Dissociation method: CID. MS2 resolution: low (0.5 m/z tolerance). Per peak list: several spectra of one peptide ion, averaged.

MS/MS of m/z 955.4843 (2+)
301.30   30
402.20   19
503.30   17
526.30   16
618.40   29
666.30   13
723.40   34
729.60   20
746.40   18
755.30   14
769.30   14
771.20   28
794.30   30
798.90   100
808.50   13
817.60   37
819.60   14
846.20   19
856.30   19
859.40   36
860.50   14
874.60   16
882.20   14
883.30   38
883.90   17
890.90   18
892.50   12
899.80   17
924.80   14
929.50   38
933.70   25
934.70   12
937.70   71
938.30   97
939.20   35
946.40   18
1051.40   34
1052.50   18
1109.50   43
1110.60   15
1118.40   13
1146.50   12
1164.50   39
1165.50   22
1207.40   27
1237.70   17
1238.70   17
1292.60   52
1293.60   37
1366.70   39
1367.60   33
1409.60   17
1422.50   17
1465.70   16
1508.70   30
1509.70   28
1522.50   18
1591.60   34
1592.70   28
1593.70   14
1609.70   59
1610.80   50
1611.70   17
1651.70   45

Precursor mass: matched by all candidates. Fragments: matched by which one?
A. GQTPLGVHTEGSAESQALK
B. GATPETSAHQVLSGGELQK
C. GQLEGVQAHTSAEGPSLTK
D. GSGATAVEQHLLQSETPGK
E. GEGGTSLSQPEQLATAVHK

D
b and y ions matched to peaks: 5 for A, 2 for B, 2 for C, 21 for D and 7 for E.

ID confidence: 0.99
Annotated peaks: y4 402.20, b7-H2O or b11 2+ 526.30, y6 618.40, y7 746.40, y15 2+ 819.60, y8 859.40, y8 isotope 860.50, y17 2+ 883.30, b10 938.30, b10 isotope 939.20, parent-H2O 2+ 946.40, b11 1051.40, b11 isotope 1052.50, y10 1109.50, y10 isotope 1110.60, b12-H2O 1146.50, b12 1164.50, b12 isotope 1165.50, y11 1237.70, y11 isotope 1238.70, b13 1292.60, b13 isotope 1293.60, y12 1366.70, y12 isotope 1367.60, y13 1465.70, b15 1508.70, b15 isotope 1509.70, b16 1609.70, b16 isotope 1610.80